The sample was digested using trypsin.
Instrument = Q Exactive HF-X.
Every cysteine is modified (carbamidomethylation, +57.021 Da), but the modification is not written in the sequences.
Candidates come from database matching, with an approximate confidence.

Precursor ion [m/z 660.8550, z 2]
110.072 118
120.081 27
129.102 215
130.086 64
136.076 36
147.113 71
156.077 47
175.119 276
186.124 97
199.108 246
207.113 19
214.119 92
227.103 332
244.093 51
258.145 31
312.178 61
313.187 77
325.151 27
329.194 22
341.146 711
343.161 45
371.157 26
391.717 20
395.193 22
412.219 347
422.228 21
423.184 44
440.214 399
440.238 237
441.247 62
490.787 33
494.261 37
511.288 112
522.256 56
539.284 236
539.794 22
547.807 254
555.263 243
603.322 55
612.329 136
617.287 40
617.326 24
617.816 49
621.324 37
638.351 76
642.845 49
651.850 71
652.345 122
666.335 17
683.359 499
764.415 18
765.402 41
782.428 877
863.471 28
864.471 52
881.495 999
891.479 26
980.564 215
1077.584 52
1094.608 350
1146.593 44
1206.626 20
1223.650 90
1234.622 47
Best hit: PENVVVKDQHR - very high
Chemical formula: C56H93N19O18; Explained intensity: 89%; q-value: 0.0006; Precursor neutral mass: 1319.695 Da; Order not shown by the fragments: none
Ions assigned: y7 (881.50) | y6 (782.43) | b3 (341.15) | y5 (683.36) | b4 (440.21) | y9 (1094.61) | a4 (412.22) | b2 (227.10) | y1 (175.12) | y9 2+ (547.81) | a2 (199.11) | y4 (555.26) | y3 (440.24) | b5 (539.28) | y8 (980.56) | y10 2+ (612.33) | precursor-NH3 2+ (652.35) | immonium H (110.07) | a5 (511.29) | int. NV-CO (186.12) | int. NV (214.12) | y10 (1223.65) | int. NVV (313.19) | b6 (638.35) | precursor-H2O 2+ (651.85) | y2 (312.18) | b5-NH3 (522.26) | y10-H2O 2+ (603.32) | y9-NH3 (1077.58) | y7-NH3 (864.47) | int. EN (244.09) | int. ENV (343.16) | b10 (1146.59) | b4-NH3 (423.18) | y6-NH3 (765.40) | b6-NH3 (621.32) | y8 2+ (490.79) | b8-H2O (863.47) | int. ENV-H2O (325.15) | y3-H2O (422.23) | y10-NH3 (1206.63) | y6 2+ (391.72) | y6-H2O (764.42) | y5-NH3 (666.34)